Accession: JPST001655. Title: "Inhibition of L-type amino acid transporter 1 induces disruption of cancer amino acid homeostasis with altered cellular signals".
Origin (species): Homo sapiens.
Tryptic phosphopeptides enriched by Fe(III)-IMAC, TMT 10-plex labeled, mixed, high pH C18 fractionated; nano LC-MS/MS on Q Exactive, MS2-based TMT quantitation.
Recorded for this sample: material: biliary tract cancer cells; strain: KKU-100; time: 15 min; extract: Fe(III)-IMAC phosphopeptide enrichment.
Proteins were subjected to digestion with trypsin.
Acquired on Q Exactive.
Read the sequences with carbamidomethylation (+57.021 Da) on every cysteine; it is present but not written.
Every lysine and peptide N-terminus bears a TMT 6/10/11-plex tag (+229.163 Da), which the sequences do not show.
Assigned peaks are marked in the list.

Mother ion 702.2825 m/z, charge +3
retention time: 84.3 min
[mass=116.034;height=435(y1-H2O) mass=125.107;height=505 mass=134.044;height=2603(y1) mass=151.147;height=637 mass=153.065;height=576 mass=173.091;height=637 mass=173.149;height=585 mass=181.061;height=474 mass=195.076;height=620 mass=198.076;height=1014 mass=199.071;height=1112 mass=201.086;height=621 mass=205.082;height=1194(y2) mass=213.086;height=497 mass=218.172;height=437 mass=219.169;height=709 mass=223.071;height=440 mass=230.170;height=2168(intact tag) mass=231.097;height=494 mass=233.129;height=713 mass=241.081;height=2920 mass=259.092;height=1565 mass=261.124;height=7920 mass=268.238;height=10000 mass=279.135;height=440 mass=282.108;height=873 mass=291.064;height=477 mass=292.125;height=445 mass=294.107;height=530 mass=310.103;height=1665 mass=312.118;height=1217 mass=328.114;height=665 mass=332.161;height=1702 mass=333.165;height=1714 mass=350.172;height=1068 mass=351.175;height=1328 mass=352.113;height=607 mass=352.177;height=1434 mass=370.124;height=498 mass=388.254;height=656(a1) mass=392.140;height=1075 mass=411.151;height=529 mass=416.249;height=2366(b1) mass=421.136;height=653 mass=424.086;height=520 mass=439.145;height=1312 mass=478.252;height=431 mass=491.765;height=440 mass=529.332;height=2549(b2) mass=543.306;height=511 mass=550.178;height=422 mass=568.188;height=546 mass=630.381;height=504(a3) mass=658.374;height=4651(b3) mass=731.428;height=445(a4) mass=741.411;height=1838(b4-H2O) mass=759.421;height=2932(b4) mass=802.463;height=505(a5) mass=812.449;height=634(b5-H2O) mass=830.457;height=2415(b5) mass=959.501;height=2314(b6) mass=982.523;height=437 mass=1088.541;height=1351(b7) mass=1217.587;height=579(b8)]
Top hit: WLETAEEEES(ph)EEEAD - 0.99
Modifications: phosphorylation on S10 | Chemical formula: C82[13C]4H127N17[15N]O41P | Mass error: +0.4 ppm | Intensity explained: 36% | From protein: Eukaryotic translation initiation factor 4 gamma 2 (EIF4G2, P78344) | Protein's organism: Homo sapiens